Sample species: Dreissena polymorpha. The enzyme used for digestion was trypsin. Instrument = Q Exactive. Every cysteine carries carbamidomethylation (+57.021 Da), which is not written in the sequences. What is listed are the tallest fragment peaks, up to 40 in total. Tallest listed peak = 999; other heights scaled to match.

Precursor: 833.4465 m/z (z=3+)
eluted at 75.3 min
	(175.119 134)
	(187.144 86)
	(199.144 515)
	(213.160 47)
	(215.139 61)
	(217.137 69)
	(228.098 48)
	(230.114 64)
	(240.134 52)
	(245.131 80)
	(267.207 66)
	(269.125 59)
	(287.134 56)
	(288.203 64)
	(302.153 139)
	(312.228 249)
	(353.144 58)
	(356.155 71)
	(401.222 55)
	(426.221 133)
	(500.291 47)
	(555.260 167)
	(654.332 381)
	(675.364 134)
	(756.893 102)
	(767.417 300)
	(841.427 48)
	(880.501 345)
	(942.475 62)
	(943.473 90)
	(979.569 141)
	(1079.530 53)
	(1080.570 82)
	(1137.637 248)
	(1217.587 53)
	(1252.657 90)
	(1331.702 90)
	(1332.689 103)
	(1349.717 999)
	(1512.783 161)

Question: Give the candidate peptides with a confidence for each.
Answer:
- VVLMGLSGTQYPDGTVLIVENHR: 0.90

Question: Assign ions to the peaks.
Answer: 175.119: y1, 426.221: y3, 555.260: y4, 654.332: y5, 767.417: y6, 880.501: y7, 979.569: y8, 1137.637: y10, 1252.657: y11, 1349.717: y12, 675.364: y12^2+, 1512.783: y13, 756.893: y13^2+, 943.473: y17^2+, 199.144: b2, 312.228: b3, 500.291: b5, 1331.702: y12-H2O, 1332.689: y12-NH3, 213.160: internal VL, 217.137: internal LM-CO, 230.114: internal TQ, 245.131: internal LM, 269.125: internal GTQ-H2O, 287.134: internal GTQ, 302.153: internal LMG, 401.222: internal VLMG

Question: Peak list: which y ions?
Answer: y1, y3, y4, y5, y6, y7, y8, y10, y11, y12, y13 and y17.

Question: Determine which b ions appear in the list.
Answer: b2, b3 and b5.